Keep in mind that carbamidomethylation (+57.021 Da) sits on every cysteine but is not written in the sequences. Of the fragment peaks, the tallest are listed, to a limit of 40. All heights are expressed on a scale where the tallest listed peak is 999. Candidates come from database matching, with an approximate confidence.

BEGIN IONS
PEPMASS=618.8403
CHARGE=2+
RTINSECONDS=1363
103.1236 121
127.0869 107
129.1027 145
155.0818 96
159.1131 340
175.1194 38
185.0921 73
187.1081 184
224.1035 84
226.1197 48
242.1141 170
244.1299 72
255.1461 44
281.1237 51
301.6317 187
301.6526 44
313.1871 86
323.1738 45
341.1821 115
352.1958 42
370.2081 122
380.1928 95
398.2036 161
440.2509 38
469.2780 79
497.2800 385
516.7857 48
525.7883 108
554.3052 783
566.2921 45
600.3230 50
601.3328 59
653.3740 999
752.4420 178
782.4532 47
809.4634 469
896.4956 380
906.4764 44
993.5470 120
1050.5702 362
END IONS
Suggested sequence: SVGPSGVVGPAGPR (prob. 99%)
Modified residues: none
Molecular formula: C53H89N17O17
Calculated monoisotopic mass: 1235.6622 Da
Bonds covered: 9 of 13
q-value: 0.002
Termini: one end was not made by the enzyme
Stretches of unproven order: S1-V2, P10-P13
Marked peaks: 127.0869 [GP-CO internal], 155.0818 [GP internal], 159.1131 [a2], 175.1194 [y1], 185.0921 [PS internal], 187.1081 [b2], 224.1035 [GPS-H2O internal], 226.1197 [b3-H2O], 242.1141 [GPS internal], 244.1299 [b3], 255.1461 [y2-NH3], 313.1871 [a4], 323.1738 [b4-H2O], 341.1821 [b4], 440.2509 [PSGVV internal], 497.2800 [y5], 516.7857 [y12-H2O^2+], 525.7883 [y12^2+], 554.3052 [y6], 566.2921 [b7-H2O], 653.3740 [y7], 752.4420 [y8], 809.4634 [y9], 896.4956 [y10], 993.5470 [y11], 1050.5702 [y12]

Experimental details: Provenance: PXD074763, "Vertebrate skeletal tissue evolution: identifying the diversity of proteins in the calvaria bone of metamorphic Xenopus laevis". The biological material was derived from Xenopus laevis. Sample conditions: material: calvaria bone (frontoparietal); time: stage NF60 (metamorphic tadpole). Cleavage enzyme: trypsin. The spectra come from Q Exactive HF-X, and fragmentation was by HCD.